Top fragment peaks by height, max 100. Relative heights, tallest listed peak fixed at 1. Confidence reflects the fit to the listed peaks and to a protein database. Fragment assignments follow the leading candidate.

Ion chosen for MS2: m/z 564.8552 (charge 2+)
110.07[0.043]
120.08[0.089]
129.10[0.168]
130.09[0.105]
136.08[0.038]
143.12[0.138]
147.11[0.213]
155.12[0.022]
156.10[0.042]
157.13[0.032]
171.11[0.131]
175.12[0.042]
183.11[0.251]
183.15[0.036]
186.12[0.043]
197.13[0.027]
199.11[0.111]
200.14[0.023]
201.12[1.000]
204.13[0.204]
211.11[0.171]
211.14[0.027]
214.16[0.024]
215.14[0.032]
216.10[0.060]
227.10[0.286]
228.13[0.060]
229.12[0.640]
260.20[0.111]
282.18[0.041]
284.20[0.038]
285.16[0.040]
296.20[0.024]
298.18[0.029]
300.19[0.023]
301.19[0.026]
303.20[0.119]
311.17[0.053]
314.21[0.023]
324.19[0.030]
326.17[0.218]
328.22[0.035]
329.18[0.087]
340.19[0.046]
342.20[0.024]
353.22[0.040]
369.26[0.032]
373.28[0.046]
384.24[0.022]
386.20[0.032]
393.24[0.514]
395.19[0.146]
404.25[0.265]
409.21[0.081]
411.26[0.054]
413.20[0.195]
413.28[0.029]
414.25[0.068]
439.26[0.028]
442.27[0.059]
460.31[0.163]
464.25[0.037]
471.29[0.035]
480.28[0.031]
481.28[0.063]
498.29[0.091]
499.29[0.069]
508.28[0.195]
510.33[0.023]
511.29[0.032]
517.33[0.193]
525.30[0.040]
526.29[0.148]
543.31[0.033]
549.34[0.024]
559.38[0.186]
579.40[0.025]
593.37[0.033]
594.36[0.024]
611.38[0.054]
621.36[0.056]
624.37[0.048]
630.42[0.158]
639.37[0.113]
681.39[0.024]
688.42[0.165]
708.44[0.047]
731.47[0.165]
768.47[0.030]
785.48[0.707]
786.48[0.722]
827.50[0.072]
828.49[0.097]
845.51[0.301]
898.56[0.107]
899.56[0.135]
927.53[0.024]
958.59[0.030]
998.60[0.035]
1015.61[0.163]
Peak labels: 147.11 = y1, 204.13 = y2, 303.20 = y3, 404.25 = y4, 517.33 = y5, 630.42 = y6, 731.47 = y7, 845.51 = y8, 958.59 = y9, 1015.61 = y10, 171.11 = b2, 284.20 = b3, 499.29 = b5, 129.10 = y1-H2O, 130.09 = y1-NH3, 186.12 = y2-H2O, 827.50 = y8-H2O, 828.49 = y8-NH3, 414.25 = y8-H2O²⁺, 998.60 = y10-NH3, 481.28 = b5-H2O, 594.36 = b6-H2O, 143.12 = a2, 471.29 = a5, 285.16 = internal GIN, 296.20 = internal ITV-H2O, 311.17 = internal INT-H2O, 314.21 = internal ITV, 328.22 = internal TLI, 329.18 = internal INT, 386.20 = internal GINT, 442.27 = internal INTL
Suggested sequence: LGINTLITVGK, confident, 99%
Chemical formula: C51H93N13O15
Calculated mass: 1127.6914 Da
Cleavages seen: 10 of 10
Protein match: UDP-N-acetylmuramoyl-tripeptide--D-alanyl-D-alanine ligase (murF, A0A857DLD1)
Observed mass: 1127.696 Da
Further peaks fit a co-eluting peptide: EVLPEVSILK (2+, m/z 563.84): 229.12 = b2, 260.20 = y2, 342.20 = b3, 373.28 = y3, 439.26 = b4, 460.31 = y4, 559.38 = y5, 688.42 = y6, 785.48 = y7, 898.56 = y8

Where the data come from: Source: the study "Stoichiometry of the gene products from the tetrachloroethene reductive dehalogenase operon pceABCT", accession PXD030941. The specimen is from Dehalobacter restrictus. Proteins were subjected to digestion with trypsin. MS instrument: Orbitrap Exploris 480 | fragmentation: HCD.